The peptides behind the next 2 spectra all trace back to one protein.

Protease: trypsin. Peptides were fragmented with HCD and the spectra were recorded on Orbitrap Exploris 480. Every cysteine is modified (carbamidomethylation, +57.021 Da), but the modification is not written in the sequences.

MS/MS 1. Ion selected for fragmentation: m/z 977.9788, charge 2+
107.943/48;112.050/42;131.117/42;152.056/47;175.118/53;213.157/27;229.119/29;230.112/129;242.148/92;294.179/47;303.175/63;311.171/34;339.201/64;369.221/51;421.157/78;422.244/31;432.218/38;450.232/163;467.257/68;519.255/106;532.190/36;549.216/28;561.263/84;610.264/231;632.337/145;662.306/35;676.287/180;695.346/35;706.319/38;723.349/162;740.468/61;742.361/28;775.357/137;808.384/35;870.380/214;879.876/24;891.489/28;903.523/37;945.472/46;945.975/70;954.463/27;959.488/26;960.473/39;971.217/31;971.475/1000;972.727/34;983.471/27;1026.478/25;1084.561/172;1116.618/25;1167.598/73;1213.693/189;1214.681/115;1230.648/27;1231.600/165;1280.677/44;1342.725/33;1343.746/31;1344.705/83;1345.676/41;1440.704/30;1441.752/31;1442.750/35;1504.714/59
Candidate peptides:
1. QPLQCIMIPVVDEEQR (highly likely)
Fragment ions: {"y1+": 175.118, "int(LQ)": 242.148, "y2+": 303.175, "b3+": 339.201, "y3+": 432.218, "b4-NH3+": 450.232, "b4+": 467.257, "y4+": 561.263, "b5-NH3+": 610.264, "y5+": 676.287, "b6-NH3+": 723.349, "y6+": 775.357, "y8-NH3+": 954.463, "y8+": 971.475, "y9+": 1084.561}

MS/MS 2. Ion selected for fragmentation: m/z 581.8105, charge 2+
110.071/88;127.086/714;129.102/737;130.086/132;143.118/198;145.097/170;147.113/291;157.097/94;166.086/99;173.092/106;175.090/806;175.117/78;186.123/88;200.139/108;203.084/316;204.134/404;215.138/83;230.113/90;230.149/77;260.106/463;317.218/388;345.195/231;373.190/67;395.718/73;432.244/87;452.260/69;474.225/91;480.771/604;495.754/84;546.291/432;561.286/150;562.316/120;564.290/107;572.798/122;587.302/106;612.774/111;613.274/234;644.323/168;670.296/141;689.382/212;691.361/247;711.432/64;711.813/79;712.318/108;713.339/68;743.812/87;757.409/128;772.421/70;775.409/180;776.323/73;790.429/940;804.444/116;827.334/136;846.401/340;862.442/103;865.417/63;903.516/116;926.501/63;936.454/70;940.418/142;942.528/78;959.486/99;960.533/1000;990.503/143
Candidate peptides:
1. AMGITKEDIGK (almost certain)
Fragment ions: {"y1-H2O+": 129.102, "y1-NH3+": 130.086, "y1+": 147.113, "a2+": 175.090, "y2-H2O+": 186.123, "b2+": 203.084, "y2+": 204.134, "int(IT)": 215.138, "int(TK)": 230.149, "b3+": 260.106, "y3+": 317.218, "y6++": 345.195, "b4+": 373.190, "y7++": 395.718, "y4+": 432.244, "y8++": 452.260, "y9++": 480.771, "y10++": 546.291, "y5+": 561.286, "precursor-H2O++": 572.798, "y6+": 689.382, "y7-H2O+": 772.421, "y7+": 790.429, "b8+": 846.401, "y8+": 903.516, "y9-H2O+": 942.528, "b9+": 959.486, "y9+": 960.533}
Probably co-isolated: IEGHTECLIESAKEK/3 at m/z 581.96, with y5+ 562.316, y6+ 691.361, y7+ 804.444, b7+ 827.334, b8+ 940.418

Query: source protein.
Isoleucine--tRNA ligase (ileS, A0A6N2TT18, Bacteroides intestinalis).

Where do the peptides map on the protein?
AMGITKEDIGK (101-111), QPLQCIMIPVVDEEQR (924-939).

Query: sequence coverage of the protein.
Coverage: 27 of 1141 residues, 2%.